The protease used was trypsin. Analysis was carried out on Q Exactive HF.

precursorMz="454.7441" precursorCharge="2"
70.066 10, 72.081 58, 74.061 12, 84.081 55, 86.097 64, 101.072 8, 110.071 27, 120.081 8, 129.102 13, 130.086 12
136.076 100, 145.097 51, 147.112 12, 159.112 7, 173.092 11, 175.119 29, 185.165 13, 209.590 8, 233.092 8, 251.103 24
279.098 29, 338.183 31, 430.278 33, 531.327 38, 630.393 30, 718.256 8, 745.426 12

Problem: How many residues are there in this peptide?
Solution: Its length is 8 residues.

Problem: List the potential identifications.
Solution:
* YDVTALAR (99%)

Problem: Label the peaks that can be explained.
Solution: 72.08 (V immonium); 74.06 (T immonium); 86.10 (L/I immonium); 136.08 (Y immonium); 145.10 (int TA-CO); 173.09 (int TA); 175.12 (y1); 251.10 (a2); 279.10 (b2); 430.28 (y4); 531.33 (y5); 630.39 (y6); 745.43 (y7)

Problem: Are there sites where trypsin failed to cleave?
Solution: No missed sites.

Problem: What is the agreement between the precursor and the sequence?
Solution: The calculated m/z comes out at 454.7454, for an error of -3.0 ppm.

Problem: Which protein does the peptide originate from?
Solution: IclR family transcriptional regulator (PWF71_09445, A0AAJ5V8G6, Microbacterium maritypicum), residues 86 to 93 (not unique: other genes encoding it, 3).